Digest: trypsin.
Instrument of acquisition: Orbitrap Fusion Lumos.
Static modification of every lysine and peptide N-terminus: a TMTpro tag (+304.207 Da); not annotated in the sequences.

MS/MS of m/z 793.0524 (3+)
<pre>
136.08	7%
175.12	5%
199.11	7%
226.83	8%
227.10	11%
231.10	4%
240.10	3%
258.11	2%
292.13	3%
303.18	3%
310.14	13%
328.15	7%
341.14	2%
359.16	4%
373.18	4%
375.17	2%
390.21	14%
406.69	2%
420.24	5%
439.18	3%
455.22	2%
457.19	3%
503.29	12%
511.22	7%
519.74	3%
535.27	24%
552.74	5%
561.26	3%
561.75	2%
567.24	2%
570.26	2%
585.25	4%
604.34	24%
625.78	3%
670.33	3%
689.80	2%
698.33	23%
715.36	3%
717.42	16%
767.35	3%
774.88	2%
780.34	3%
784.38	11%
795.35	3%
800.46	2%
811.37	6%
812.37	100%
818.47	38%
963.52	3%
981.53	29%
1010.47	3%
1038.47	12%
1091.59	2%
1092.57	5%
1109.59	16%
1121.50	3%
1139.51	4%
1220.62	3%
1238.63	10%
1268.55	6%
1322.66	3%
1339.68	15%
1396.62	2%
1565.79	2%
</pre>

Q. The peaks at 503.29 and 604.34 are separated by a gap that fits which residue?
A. Subtraction gives 101.05, which matches the residue mass of threonine (T) (101.05).

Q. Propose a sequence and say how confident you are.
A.
  DDYNPETEQYTLTISQR - secure

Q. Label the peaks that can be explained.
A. 136.08 = imm. Y, 175.12 = y1, 199.11 = int. PE-28, 227.10 = int. PE, 231.10 = int. ET, 240.10 = int. EQ-18, 258.11 = int. EQ, 292.13 = int. QY, 303.18 = y2, 310.14 = int. PET-18, 328.15 = int. PET, 341.14 = int. NPE, 359.16 = int. TEQ, 373.18 = y3-17, 375.17 = int. YNP, 390.21 = y3, 420.24 = b1, 457.19 = int. PETE, 503.29 = y4, 535.27 = b2, 585.25 = int. PETEQ, 604.34 = y5, 698.33 = b3, 717.42 = y6, 774.88 = y13-17^2, 784.38 = a4, 795.35 = b4-17, 800.46 = y7-18, 812.37 = b4, 818.47 = y7, 963.52 = y8-18, 981.53 = y8, 1010.47 = a6, 1038.47 = b6, 1091.59 = y9-18, 1092.57 = y9-17, 1109.59 = y9, 1121.50 = b7-18, 1139.51 = b7, 1220.62 = y10-18, 1238.63 = y10, 1268.55 = b8, 1322.66 = y11-17, 1339.68 = y11, 1396.62 = b9, 1565.79 = y13

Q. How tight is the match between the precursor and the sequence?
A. -2.2 ppm, based on a calculated m/z of 793.0541.

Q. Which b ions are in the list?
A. b1, b2, b3, b4, b6, b7, b8 and b9.

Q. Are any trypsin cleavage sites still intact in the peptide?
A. Count: 0.

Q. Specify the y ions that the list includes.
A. y1, y2, y3, y4, y5, y6, y7, y8, y9, y10, y11 and y13.